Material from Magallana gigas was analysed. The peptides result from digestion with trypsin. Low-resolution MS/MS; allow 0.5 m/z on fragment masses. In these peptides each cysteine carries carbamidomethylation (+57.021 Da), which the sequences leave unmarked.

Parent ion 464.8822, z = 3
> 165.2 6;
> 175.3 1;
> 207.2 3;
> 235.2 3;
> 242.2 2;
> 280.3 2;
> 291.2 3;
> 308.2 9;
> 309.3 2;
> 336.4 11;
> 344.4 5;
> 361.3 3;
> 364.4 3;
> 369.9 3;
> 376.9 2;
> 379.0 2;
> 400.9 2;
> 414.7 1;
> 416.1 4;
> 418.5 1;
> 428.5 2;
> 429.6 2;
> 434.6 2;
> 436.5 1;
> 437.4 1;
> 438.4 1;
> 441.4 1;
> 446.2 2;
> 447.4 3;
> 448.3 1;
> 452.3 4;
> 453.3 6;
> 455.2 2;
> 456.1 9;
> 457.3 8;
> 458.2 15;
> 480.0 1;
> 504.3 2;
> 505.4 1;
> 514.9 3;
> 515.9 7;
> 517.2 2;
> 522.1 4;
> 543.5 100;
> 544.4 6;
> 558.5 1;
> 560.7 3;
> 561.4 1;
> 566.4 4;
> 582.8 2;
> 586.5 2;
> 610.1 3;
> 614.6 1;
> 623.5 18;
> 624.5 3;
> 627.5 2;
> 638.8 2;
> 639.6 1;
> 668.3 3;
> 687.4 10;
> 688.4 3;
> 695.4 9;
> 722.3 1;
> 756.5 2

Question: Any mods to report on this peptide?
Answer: No.

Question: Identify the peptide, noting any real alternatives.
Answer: FCGDLEPGEGRR (confidence 99%)

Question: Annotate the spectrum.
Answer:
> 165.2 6 ?;
> 175.3 1 ?;
> 207.2 3 ?;
> 235.2 3 ?;
> 242.2 2 ?;
> 280.3 2 ?;
> 291.2 3 ?;
> 308.2 9 b2;
> 309.3 2 ?;
> 336.4 11 y6^2;
> 344.4 5 ?;
> 361.3 3 ?;
> 364.4 3 ?;
> 369.9 3 ?;
> 376.9 2 ?;
> 379.0 2 ?;
> 400.9 2 ?;
> 414.7 1 ?;
> 416.1 4 ?;
> 418.5 1 ?;
> 428.5 2 ?;
> 429.6 2 ?;
> 434.6 2 ?;
> 436.5 1 ?;
> 437.4 1 ?;
> 438.4 1 ?;
> 441.4 1 ?;
> 446.2 2 ?;
> 447.4 3 ?;
> 448.3 1 ?;
> 452.3 4 ?;
> 453.3 6 ?;
> 455.2 2 ?;
> 456.1 9 ?;
> 457.3 8 ?;
> 458.2 15 ?;
> 480.0 1 ?;
> 504.3 2 ?;
> 505.4 1 ?;
> 514.9 3 y9^2;
> 515.9 7 ?;
> 517.2 2 ?;
> 522.1 4 ?;
> 543.5 100 y10^2;
> 544.4 6 ?;
> 558.5 1 ?;
> 560.7 3 ?;
> 561.4 1 ?;
> 566.4 4 ?;
> 582.8 2 ?;
> 586.5 2 ?;
> 610.1 3 ?;
> 614.6 1 ?;
> 623.5 18 y11^2;
> 624.5 3 ?;
> 627.5 2 ?;
> 638.8 2 ?;
> 639.6 1 ?;
> 668.3 3 ?;
> 687.4 10 ?;
> 688.4 3 ?;
> 695.4 9 ?;
> 722.3 1 ?;
> 756.5 2 ?

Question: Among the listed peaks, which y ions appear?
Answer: y6, y9, y10 and y11.

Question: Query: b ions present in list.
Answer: b2.

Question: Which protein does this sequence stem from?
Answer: Golgi apparatus protein 1 (A0A8W8K097), residues 1128 to 1139; the same sequence is also encoded elsewhere (other genes: 2).

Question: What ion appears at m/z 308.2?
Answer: For m/z 308.2, the assignment is b2: the first 2 residues (FC), charge 1+.